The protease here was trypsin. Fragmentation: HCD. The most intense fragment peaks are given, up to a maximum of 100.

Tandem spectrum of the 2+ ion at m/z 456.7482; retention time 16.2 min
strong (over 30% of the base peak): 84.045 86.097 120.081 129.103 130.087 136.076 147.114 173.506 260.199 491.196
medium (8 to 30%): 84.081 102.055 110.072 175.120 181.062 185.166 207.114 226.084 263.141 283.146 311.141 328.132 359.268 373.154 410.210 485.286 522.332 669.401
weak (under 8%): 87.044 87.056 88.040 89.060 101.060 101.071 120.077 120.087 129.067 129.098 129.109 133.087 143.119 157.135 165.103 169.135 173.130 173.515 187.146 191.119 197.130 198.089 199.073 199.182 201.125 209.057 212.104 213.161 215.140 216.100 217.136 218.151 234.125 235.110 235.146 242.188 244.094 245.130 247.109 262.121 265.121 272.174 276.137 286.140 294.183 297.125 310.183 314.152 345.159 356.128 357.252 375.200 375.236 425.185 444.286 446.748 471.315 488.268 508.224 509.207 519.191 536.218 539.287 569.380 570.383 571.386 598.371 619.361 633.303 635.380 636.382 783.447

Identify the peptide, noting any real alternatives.
- ENFYVIK (99%)

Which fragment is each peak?
  147.114 y1 +K
  260.199 y2 +I
  359.268 y3 +V
  522.332 y4 +Y
  669.401 y5 +F
  783.447 y6 +N
  244.094 b2 +EN
  129.103 y1-H2O
  130.087 y1-NH3
  242.188 y2-H2O
  226.084 b2-H2O
  373.154 b3-H2O
  536.218 b4-H2O
  102.055 a1
  216.100 a2
  185.166 VI-CO internal
  213.161 VI internal
  234.125 NF-CO internal
  235.146 YV-CO internal
  262.121 NF internal
  263.141 YV internal
  283.146 FY-CO internal
  311.141 FY internal
  410.210 FYV internal
  425.185 NFY internal
  84.045 E-H2O immonium
  84.081 K-NH3 immonium
  86.097 L/I immonium
  87.056 N immonium
  120.081 F immonium
  136.076 Y immonium

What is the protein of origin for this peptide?
Epsin-2 (ENT2, Q05785), residues 97 to 103.